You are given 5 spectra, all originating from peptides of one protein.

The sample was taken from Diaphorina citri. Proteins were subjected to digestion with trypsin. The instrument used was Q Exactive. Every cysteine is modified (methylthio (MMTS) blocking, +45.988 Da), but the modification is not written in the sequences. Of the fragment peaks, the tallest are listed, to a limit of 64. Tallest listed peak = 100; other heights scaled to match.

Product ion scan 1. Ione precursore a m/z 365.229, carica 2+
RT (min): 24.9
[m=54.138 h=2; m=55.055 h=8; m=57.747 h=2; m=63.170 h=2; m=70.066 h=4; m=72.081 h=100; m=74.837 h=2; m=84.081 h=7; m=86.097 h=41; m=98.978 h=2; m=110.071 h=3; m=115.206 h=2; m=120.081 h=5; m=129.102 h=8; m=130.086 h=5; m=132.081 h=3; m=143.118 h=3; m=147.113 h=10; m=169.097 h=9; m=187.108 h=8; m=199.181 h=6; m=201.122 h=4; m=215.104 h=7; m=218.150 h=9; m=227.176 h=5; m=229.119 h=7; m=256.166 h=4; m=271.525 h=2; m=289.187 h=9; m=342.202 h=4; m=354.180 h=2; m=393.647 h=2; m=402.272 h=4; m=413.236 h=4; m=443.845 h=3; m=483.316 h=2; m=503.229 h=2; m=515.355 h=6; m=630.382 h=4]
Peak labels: 147.11 y1+, 218.15 y2+, 289.19 y3+, 402.27 y4+, 515.36 y5+, 630.38 y6+, 215.10 b2+, 129.10 y1-H2O+, 130.09 y1-NH3+, 201.12 y2-NH3+, 187.11 a2+, 199.18 LL-CO internal, 227.18 LL internal, 229.12 DL internal, 256.17 LAA internal, 342.20 DLL internal, 72.08 imm. V, 84.08 imm. K-NH3, 86.10 imm. L/I
Top hit: VDLLAAK (0.99)

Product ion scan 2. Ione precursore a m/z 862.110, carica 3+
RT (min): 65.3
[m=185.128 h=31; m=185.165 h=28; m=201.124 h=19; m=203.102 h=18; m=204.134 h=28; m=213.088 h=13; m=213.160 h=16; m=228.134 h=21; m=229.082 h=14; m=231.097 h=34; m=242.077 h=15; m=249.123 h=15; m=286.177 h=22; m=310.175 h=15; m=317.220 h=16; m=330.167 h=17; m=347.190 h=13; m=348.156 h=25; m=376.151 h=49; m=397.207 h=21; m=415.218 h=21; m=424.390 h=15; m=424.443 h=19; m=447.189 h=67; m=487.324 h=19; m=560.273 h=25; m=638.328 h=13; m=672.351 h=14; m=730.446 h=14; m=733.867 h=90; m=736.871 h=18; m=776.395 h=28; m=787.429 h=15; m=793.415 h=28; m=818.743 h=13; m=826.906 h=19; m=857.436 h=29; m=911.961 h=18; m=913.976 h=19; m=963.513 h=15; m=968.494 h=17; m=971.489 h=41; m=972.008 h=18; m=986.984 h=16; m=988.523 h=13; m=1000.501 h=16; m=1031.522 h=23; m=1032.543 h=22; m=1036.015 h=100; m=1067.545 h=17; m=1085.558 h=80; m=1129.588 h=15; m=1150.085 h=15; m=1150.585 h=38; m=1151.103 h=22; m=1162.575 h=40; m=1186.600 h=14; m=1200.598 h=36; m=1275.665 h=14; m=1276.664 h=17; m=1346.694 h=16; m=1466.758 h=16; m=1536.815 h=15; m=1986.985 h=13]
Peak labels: 347.19 y3+, 787.43 y8+, 1129.59 y11+, 672.35 y13++, 736.87 y14++, 793.42 y15++, 857.44 y16++, 913.98 y17++, 971.49 y18++, 1036.02 y19++, 1085.56 y20++, 1150.09 y21++, 1200.60 y22++, 185.13 b2+, 286.18 b3+, 415.22 b4+, 330.17 y3-NH3+, 397.21 b4-H2O+, 1150.59 y21++ isotope
Top hit: LATEVEDLQLEVDRAN[+0.9840]AIANAAEK (0.95)

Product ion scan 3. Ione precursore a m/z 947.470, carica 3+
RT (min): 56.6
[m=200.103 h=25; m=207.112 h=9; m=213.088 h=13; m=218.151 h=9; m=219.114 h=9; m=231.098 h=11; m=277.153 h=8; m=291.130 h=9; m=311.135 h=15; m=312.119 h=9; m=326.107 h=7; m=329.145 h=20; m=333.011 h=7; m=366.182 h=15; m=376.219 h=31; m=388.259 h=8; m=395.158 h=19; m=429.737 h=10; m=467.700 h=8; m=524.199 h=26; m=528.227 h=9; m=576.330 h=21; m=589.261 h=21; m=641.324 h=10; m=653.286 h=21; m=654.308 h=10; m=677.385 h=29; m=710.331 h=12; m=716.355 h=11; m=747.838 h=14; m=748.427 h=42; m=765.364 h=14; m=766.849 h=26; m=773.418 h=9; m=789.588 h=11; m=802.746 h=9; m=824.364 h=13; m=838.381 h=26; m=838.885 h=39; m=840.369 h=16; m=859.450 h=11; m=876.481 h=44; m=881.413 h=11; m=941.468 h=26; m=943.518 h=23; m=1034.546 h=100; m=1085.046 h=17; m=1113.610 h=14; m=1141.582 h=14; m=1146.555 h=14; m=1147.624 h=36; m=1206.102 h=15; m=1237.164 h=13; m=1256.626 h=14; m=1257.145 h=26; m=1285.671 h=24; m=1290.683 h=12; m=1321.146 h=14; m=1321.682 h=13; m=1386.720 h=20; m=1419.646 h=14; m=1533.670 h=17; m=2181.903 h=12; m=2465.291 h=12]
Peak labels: 218.15 y2+, 376.22 y4+, 576.33 y6+, 677.39 y7+, 748.43 y8+, 876.48 y9+, 1034.55 y11+, 1147.62 y12+, 1290.68 y13+, 1085.05 y21++, 1141.58 y22++, 1206.10 y23++, 1256.63 y24++, 1321.15 y25++, 200.10 b2+, 329.15 b3+, 859.45 y9-NH3+, 429.74 y9-H2O++, 1386.72 y14-H2O+, 311.14 b3-H2O+, 312.12 b3-NH3+, 654.31 b6-H2O+, 840.37 b8-H2O+, 589.26 b11-H2O++, 653.29 b12-H2O++, 1419.65 b13-NH3+, 710.33 b13-NH3++, 1533.67 b14-NH3+, 766.85 b14-H2O++, 838.38 b15-H2O++, 838.89 b15-NH3++, 941.47 precursor-H2O+++, 213.09 ET-H2O internal, 231.10 ET internal
Top hit: QAETELADAHEQLNE[+14.0157]LSAQATSISAAK (0.90)

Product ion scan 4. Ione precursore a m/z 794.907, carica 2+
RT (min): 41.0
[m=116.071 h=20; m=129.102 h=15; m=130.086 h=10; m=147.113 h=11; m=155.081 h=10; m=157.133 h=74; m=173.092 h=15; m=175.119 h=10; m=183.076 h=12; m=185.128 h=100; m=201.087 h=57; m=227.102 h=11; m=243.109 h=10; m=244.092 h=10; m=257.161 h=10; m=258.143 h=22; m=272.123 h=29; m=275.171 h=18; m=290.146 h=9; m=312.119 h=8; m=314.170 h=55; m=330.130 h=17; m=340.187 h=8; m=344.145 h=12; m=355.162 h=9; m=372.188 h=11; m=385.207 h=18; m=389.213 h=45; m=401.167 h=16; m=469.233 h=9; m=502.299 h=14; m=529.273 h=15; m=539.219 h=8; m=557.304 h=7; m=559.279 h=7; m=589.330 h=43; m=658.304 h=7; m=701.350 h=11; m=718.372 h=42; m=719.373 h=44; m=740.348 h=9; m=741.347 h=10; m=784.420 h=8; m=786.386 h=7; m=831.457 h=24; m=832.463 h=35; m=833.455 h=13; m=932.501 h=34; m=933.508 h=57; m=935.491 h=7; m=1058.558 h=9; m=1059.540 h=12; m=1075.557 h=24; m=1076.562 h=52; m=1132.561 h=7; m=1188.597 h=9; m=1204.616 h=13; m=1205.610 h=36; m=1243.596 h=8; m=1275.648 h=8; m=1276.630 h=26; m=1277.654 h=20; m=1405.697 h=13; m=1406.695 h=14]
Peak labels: 147.11 y1+, 275.17 y2+, 389.21 y3+, 502.30 y4+, 589.33 y5+, 718.37 y6+, 831.46 y7+, 932.50 y8+, 1075.56 y9+, 1204.62 y10+, 1275.65 y11+, 185.13 b2+, 314.17 b3+, 385.21 b4+, 129.10 y1-H2O+, 130.09 y1-NH3+, 257.16 y2-H2O+, 258.14 y2-NH3+, 372.19 y3-NH3+, 701.35 y6-NH3+, 529.27 y9-H2O++, 740.35 b7-H2O+, 157.13 a2+, 786.39 precursor-NH3++, 173.09 AE-CO internal, 183.08 AE-H2O internal, 201.09 AE internal, 243.11 NQ internal, 272.12 AEA internal, 312.12 EAE-H2O internal, 330.13 EAE internal, 344.15 AEE[+14.0157] internal, 401.17 AEAE internal
Top hit: LAEAEE[+14.0157]TIESLNQK (0.90)

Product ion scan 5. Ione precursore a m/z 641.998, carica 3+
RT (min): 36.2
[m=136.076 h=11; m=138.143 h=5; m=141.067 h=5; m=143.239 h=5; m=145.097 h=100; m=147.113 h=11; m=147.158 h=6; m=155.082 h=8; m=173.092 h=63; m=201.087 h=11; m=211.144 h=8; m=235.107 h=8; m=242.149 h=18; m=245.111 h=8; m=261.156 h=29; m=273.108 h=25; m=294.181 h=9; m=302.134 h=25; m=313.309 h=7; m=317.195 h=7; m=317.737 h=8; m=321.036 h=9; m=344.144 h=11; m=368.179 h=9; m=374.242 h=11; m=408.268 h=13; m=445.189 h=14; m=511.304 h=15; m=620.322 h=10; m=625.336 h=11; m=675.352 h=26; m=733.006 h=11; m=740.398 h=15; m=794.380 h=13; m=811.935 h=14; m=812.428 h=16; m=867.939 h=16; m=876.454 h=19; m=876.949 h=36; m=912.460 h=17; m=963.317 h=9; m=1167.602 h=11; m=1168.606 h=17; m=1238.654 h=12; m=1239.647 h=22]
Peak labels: 147.11 y1+, 261.16 y2+, 374.24 y3+, 511.30 y4+, 625.34 y5+, 1167.60 y10+, 1238.65 y11+, 740.40 y13++, 811.94 y14++, 876.45 y15++, 173.09 b2+, 302.13 b3+, 445.19 b4+, 675.35 y12-NH3++, 867.94 y15-NH3++, 155.08 b2-H2O+, 145.10 a2+, 201.09 AE internal, 242.15 LQ internal, 273.11 EE[+14.0157] internal, 344.14 AEE[+14.0157] internal, 876.95 y15++ isotope
Top hit: TAEE[+14.0157]LQAAEDKVNHLNK (0.90)

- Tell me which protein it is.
  Myosin heavy chain, muscle-like (LOC103512418, A0A3Q0IZQ4).

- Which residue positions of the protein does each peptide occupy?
  VDLLAAK (168-174), TAEELQAAEDKVNHLNK (309-325), LAEAEETIESLNQK (536-549), LATEVEDLQLEVDRANAIANAAEK (560-583), QAETELADAHEQLNELSAQATSISAAK (968-994).

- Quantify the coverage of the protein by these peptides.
  7% of the protein: 89 of 1228 residues.